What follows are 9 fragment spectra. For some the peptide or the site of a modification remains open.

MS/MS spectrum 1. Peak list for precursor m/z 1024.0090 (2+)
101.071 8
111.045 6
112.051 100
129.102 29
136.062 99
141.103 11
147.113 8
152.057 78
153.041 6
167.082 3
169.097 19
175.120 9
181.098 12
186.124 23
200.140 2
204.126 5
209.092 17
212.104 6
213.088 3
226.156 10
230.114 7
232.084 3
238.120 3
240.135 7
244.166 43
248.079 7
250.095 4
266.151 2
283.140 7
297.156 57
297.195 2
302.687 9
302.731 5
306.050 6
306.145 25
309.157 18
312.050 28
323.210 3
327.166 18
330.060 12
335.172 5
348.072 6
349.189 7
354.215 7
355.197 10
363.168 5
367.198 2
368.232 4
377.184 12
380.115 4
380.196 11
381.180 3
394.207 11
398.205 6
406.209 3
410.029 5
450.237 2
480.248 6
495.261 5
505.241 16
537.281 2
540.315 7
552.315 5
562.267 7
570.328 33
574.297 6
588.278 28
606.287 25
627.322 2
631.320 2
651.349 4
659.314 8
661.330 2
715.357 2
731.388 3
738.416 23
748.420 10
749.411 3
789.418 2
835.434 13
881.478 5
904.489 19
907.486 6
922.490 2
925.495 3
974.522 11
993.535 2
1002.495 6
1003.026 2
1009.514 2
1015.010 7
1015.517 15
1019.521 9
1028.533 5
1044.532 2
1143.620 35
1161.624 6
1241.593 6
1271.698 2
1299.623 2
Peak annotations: y1+ at 175.120; y7+ at 651.349; y8+ at 748.420; y9+ at 835.434; y10+ at 922.490; y11+ at 1019.521; b2+ at 169.097; b4+ at 283.140; b8+ at 627.322; b15+ at 1299.623; y6-NH3+ at 537.281; y8-NH3+ at 731.388; y11-NH3+ at 1002.495; a2+ at 141.103; parent-H2O++ at 1015.010; parent-NH3++ at 1015.517
Candidate: PAGGSTGVSSARPSSPPPPGGAR [75%]

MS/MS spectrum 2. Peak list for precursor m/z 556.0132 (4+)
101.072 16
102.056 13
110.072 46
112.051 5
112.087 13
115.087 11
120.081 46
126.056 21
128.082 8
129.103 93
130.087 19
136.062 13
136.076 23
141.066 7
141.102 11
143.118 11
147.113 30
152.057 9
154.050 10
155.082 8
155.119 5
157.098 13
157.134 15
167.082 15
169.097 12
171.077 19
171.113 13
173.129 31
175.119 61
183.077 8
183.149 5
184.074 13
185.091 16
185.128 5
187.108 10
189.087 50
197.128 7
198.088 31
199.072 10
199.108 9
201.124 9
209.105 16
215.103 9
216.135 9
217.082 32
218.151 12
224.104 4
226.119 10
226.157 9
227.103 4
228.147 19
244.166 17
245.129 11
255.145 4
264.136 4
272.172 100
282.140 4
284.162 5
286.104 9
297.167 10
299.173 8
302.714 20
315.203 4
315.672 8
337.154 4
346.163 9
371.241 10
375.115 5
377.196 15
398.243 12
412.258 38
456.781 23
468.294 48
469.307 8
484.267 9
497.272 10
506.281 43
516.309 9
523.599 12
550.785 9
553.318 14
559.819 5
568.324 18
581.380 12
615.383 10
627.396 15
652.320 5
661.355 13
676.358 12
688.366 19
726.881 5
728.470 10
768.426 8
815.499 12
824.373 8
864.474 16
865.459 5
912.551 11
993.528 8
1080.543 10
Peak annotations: y1+ at 147.113; y2+ at 218.151; y3+ at 315.203; y4+ at 412.258; y11++ at 550.785; b2+ at 228.147; y1-H2O+ at 129.103; y1-NH3+ at 130.087; y2-NH3+ at 201.124; y10-H2O++ at 484.267; y15-H2O++ at 726.881; b3-H3PO4+ at 297.167; b7-H3PO4+ at 652.320; b9-H3PO4+ at 824.373; imm(R-NH3) at 112.087
Candidate: RAS(+79.97)PSGNDGVVDGSDVSKPPAK via the M+1 peak [80%]; RASPS(+79.97)GNDGVVDGSDVSKPPAK via the M+1 peak [5%]

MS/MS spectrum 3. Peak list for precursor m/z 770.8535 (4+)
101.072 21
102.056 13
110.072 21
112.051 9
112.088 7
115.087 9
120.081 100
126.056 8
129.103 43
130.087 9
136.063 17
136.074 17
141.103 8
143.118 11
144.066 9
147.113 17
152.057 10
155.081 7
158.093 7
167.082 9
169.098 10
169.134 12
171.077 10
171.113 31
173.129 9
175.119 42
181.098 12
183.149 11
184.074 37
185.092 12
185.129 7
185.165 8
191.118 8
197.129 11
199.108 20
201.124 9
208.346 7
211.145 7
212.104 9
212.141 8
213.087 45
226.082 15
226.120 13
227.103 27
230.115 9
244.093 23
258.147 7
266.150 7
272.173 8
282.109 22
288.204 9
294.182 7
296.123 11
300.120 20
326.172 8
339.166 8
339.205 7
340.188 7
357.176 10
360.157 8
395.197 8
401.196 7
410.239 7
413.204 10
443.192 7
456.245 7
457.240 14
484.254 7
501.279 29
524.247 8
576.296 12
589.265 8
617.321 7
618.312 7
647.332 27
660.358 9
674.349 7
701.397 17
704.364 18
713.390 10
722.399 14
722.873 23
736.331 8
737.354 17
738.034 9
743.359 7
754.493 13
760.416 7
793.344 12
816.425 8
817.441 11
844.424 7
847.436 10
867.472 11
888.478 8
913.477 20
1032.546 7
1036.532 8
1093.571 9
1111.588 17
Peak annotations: y1+ at 175.119; y4+ at 501.279; y6+ at 701.397; y7+ at 816.425; y8+ at 913.477; y8++ at 457.240; y10+ at 1111.588; b2+ at 244.093; b3+ at 357.176; y1-NH3+ at 158.093; y4-NH3+ at 484.254; y10-H2O+ at 1093.571; b2-H2O+ at 226.082; b3-H2O+ at 339.166; a1+ at 102.056; internal-PDS-H2O at 282.109; internal-PDS at 300.120; internal-QLP at 339.205; internal-IPE at 340.188; internal-FPD at 360.157; internal-PDSL at 413.204; internal-PDFTQ at 589.265; imm(Q) at 101.072; imm(R-NH3) at 112.088; imm(F) at 120.081
Candidate: ENIPES(+79.97)PTDGFPDFTQLPTPDSLPQTR via the M+1 peak [70%]; ENIPESPT(+79.97)DGFPDFTQLPTPDSLPQTR via the M+1 peak [10%]; ENIPESPTDGFPDFT(+79.97)QLPTPDSLPQTR via the M+1 peak [5%]

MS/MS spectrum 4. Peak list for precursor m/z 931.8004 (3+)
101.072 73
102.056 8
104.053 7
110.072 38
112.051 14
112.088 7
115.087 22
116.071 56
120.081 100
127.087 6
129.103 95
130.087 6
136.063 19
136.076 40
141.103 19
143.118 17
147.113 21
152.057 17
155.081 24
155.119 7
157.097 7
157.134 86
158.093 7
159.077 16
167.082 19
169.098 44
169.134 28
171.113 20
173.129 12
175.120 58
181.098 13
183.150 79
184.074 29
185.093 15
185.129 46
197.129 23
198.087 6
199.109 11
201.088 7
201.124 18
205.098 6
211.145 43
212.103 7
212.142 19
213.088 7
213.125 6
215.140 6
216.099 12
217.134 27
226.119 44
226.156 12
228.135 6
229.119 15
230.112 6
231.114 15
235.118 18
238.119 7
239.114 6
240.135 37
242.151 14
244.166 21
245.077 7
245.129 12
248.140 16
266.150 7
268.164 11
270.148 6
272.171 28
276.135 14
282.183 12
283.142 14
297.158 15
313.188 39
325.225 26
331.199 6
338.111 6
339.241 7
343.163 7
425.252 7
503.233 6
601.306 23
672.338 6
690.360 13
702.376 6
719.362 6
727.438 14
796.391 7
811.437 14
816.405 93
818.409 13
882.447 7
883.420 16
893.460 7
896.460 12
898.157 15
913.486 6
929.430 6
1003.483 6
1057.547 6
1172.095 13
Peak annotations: y1+ at 175.120; y7+ at 719.362; y8+ at 816.405; b3+ at 338.111; y1-NH3+ at 158.093; y2-NH3+ at 245.129; b3-H3PO4+ at 240.135; b4-H3PO4+ at 297.158; imm(M) at 104.053; imm(R-NH3) at 112.088
Candidate: S(+79.97)AVGDTVIARPTGMTTPLKPSAPAMSR via the M+1 peak [45%]; SAVGDTVIARPTGMTT(+79.97)PLKPSAPAMSR via the M+1 peak [5%]

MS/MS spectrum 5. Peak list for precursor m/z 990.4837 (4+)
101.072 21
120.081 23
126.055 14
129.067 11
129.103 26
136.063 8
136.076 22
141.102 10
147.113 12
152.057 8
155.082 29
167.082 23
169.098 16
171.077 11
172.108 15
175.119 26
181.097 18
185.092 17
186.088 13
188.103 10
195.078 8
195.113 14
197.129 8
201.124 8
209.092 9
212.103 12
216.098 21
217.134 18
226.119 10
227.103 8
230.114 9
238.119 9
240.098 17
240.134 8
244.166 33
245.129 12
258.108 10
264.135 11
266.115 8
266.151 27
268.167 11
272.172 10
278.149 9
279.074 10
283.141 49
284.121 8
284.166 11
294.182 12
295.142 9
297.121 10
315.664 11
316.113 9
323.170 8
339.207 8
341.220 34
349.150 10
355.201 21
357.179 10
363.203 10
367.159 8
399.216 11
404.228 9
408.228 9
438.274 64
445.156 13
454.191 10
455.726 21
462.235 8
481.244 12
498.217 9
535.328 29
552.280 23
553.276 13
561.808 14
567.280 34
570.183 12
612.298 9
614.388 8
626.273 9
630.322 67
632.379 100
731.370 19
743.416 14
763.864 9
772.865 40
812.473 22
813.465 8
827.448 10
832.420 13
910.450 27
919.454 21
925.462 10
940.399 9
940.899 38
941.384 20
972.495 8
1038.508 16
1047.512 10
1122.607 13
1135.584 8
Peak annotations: y1+ at 147.113; y2+ at 244.166; y3+ at 341.220; y4+ at 438.274; y5+ at 535.328; y5++ at 268.167; y6+ at 632.379; y8+ at 910.450; y8++ at 455.726; y10+ at 1038.508; b2+ at 216.098; y1-H2O+ at 129.103; y8-H3PO4+ at 812.473; b3-H2O+ at 295.142; b5-H2O+ at 481.244; b6-H2O+ at 552.280; a2+ at 188.103; internal-PAG at 226.119; internal-PPA at 266.151; internal-PGQ at 283.141; internal-PGIA at 339.207; internal-PSVA at 355.201; internal-PPPA at 363.203; imm(Q) at 101.072; imm(F) at 120.081
Candidate: NTPSVAPLTS(+79.97)PFPGQPGIASPPPAGPFQQGAPT(+79.97)PPPPPK via the M+2 peak [25%]; NTPS(+79.97)VAPLTSPFPGQPGIASPPPAGPFQQGAPT(+79.97)PPPPPK via the M+2 peak [15%]; NTPSVAPLTSPFPGQPGIAS(+79.97)PPPAGPFQQGAPT(+79.97)PPPPPK via the M+2 peak [10%]

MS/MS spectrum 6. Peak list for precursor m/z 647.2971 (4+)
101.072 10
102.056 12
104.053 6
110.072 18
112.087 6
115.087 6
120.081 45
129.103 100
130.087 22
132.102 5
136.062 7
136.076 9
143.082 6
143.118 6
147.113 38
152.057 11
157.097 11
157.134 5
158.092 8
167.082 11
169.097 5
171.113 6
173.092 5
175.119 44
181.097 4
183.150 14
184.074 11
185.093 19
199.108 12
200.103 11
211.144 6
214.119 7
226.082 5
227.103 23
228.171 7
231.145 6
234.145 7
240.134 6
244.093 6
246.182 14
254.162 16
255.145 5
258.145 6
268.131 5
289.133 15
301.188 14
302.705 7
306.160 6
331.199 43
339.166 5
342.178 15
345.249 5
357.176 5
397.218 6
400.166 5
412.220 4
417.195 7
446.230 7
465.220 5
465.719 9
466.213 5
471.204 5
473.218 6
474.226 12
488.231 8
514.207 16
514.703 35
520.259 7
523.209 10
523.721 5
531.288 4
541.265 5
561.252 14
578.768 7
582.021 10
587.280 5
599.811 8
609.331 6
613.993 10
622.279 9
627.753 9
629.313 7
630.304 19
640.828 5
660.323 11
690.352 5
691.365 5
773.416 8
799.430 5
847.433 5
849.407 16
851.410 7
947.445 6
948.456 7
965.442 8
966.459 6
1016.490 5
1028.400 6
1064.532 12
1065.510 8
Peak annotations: y1+ at 147.113; y2+ at 234.145; y3+ at 331.199; y4+ at 446.230; y5+ at 561.252; y6+ at 660.323; y7+ at 773.416; y9+ at 1016.490; b9++ at 523.209; y1-H2O+ at 129.103; y1-NH3+ at 130.087; y3-H2O++ at 157.097; y11-H2O++ at 599.811; b9-H3PO4+ at 947.445; b9-NH3+ at 1028.400; b9-H3PO4++ at 474.226; b9-H2O++ at 514.207; b9-NH3++ at 514.703; b11-H3PO4++ at 587.280; b11-NH3++ at 627.753; a1+ at 101.072; internal-LNE-H2O at 339.166; internal-LNE at 357.176; internal-PSLN at 412.220; internal-PSLNE at 541.265; imm(E) at 102.056; imm(H) at 110.072; imm(R-NH3) at 112.087; b9-H3PO4+ isotope at 948.456
Candidate: QRS(+79.97)LHGDGNPEPSLNELVDDPSK via the M+2 peak [90%]

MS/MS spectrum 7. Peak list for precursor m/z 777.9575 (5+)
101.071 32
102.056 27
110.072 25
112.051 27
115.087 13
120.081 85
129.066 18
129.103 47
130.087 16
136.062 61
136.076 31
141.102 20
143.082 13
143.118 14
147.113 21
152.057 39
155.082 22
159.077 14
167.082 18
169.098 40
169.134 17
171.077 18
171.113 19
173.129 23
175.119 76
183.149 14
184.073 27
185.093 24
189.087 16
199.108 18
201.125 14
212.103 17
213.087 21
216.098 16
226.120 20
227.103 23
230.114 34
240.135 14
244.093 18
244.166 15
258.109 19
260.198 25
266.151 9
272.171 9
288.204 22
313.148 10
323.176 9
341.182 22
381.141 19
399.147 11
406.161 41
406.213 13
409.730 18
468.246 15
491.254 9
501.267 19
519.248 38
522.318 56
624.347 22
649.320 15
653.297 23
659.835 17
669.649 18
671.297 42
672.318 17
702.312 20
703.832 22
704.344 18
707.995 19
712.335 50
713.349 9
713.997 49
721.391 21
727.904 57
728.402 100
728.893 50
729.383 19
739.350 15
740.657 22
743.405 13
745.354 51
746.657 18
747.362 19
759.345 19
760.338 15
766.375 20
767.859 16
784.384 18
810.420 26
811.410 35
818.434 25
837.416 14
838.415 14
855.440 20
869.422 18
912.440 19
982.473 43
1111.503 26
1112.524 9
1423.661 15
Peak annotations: y1+ at 175.119; y2+ at 288.204; y4+ at 522.318; y7+ at 810.420; y9+ at 982.473; y10+ at 1111.503; y13+ at 1423.661; y13++ at 712.335; y22+++ at 745.354; b7+ at 671.297; b8+ at 784.384; b4-NH3+ at 399.147; b7-H2O+ at 653.297; b8-H2O+ at 766.375; b9-H2O+ at 837.416; b12-H2O+ at 1112.524; a1+ at 101.071; internal-PDK at 341.182; imm(E) at 102.056; imm(H) at 110.072; b9-H2O+ isotope at 838.415
Candidate: QGTESPALATSST(+79.97)PDKPASLAAGNEPSQEGDSSNPHIR via the M+1 peak [30%]; QGTESPALATSSTPDKPAS(+79.97)LAAGNEPSQEGDSSNPHIR via the M+1 peak [15%]; QGTESPALATS(+79.97)STPDKPASLAAGNEPSQEGDSSNPHIR via the M+1 peak [15%]; QGTESPALATSS(+79.97)TPDKPASLAAGNEPSQEGDSSNPHIR via the M+1 peak [10%]

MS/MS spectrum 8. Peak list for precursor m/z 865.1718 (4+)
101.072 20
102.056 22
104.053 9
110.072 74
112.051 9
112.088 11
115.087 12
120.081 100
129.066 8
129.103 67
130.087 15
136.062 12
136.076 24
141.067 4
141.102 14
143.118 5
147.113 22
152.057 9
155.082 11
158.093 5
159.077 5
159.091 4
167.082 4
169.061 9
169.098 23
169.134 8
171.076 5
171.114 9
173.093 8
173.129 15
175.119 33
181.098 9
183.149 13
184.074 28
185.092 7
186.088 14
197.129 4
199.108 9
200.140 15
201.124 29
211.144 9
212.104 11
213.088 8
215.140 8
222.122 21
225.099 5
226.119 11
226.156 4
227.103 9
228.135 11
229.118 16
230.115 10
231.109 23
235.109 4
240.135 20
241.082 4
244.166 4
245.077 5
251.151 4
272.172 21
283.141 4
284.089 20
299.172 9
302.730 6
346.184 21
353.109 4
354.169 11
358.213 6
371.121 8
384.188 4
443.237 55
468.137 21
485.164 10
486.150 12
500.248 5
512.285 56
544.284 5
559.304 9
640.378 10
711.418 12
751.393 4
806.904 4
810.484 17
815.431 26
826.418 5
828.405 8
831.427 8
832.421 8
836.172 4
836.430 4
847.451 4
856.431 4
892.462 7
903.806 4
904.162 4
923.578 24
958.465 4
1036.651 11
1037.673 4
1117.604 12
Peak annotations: y1+ at 147.113; y4+ at 358.213; y6+ at 512.285; y7+ at 640.378; y8+ at 711.418; y9+ at 810.484; y10+ at 923.578; y11+ at 1036.651; b2+ at 186.088; y1-H2O+ at 129.103; y1-NH3+ at 130.087; b2-NH3+ at 169.061; b3-NH3+ at 284.089; b4-NH3+ at 371.121; b5-H2O+ at 485.164; b5-NH3+ at 486.150; a1+ at 101.072; a2+ at 158.093; internal-GPG at 212.104; internal-PNA at 283.141; imm(H) at 110.072; imm(R-NH3) at 112.088; imm(F) at 120.081
Candidate: QGDSDFDTS(+79.97)PNASRPTTPAVASHLLVAKPGPGGK via the M+2 peak [45%]; QGDSDFDTSPNASRPTT(+79.97)PAVASHLLVAKPGPGGK via the M+2 peak [20%]; QGDSDFDTSPNAS(+79.97)RPTTPAVASHLLVAKPGPGGK via the M+2 peak [5%]; QGDSDFDTSPNASRPTTPAVAS(+79.97)HLLVAKPGPGGK via the M+2 peak [5%]

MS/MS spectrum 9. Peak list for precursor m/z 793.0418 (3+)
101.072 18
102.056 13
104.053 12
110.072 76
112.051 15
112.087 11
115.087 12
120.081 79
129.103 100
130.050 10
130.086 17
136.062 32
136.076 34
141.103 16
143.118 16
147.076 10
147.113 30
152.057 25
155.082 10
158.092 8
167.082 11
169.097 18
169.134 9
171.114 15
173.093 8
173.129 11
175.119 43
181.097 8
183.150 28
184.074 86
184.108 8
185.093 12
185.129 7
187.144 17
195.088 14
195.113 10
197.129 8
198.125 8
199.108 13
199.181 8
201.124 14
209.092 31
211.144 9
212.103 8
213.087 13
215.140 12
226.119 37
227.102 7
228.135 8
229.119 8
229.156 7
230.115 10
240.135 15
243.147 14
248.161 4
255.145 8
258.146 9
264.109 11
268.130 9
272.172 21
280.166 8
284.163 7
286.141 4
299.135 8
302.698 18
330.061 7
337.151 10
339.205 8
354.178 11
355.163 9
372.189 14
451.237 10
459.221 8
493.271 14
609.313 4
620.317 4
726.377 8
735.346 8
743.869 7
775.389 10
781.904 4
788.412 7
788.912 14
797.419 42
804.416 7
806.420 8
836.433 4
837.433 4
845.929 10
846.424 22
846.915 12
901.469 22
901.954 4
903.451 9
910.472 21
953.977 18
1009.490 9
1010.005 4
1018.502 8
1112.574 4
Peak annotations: y1+ at 175.119; y2+ at 272.172; y8++ at 493.271; b2+ at 243.147; b3+ at 372.189; b4+ at 459.221; b4++ at 230.115; y1-NH3+ at 158.092; y2-NH3+ at 255.145; y14-H3PO4++ at 797.419; y16-H3PO4++ at 910.472; y17-H3PO4++ at 953.977; y18-H3PO4++ at 1018.502; b2-NH3+ at 226.119; b3-H2O+ at 354.178; b3-NH3+ at 355.163; imm(E) at 102.056; imm(M) at 104.053; imm(R-NH3) at 112.087
Candidate: NKESPEPPLTMS(+79.97)PDRIMTPR via the M+1 peak [70%]; NKESPEPPLTMSPDRIMT(+79.97)PR via the M+1 peak [10%]; NKESPEPPLT(+79.97)MSPDRIMTPR via the M+1 peak [10%]

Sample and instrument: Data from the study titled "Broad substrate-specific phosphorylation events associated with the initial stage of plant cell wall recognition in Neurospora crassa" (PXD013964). The biological source of the sample is Neurospora crassa. Cleaved with trypsin. Tandem mass spectra were obtained on Q Exactive.